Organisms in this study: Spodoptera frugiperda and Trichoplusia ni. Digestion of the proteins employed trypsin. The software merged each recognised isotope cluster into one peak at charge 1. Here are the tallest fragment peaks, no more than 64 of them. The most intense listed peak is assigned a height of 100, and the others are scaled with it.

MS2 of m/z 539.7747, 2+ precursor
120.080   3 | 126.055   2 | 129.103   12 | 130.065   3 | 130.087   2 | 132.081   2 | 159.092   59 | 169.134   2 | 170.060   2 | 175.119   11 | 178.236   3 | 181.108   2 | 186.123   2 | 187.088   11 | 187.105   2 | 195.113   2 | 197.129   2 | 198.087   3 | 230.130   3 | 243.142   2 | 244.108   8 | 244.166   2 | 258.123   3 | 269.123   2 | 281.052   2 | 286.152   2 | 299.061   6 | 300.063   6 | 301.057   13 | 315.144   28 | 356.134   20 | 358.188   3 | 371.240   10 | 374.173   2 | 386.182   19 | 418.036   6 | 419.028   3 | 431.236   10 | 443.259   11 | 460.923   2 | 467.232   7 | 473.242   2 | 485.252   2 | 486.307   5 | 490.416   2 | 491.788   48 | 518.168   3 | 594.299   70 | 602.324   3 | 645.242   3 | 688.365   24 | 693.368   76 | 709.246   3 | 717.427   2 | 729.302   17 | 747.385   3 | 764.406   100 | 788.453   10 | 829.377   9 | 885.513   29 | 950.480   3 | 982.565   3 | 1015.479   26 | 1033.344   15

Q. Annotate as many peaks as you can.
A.
ion	m/z
y1	175.119
y3	431.236
y4	594.299
y5	693.368
y6	764.406
y7	950.480
b3	315.144
b4	386.182
b5	485.252
y2-NH3	286.152
y6-NH3	747.385
a4	358.188
internal WA-CO	230.130
internal GW	244.108
internal WA	258.123
imm W	159.092

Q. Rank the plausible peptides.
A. AGWAVYQQR (confidence 99%)

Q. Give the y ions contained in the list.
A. y1, y3, y4, y5, y6 and y7.

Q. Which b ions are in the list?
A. b3, b4 and b5.

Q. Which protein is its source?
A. Myosin-I heavy chain isoform X1 (LOC118275869, A0A9R0EQR9, Spodoptera frugiperda), residues 1414 to 1422; the same sequence is also encoded elsewhere (other genes: 1).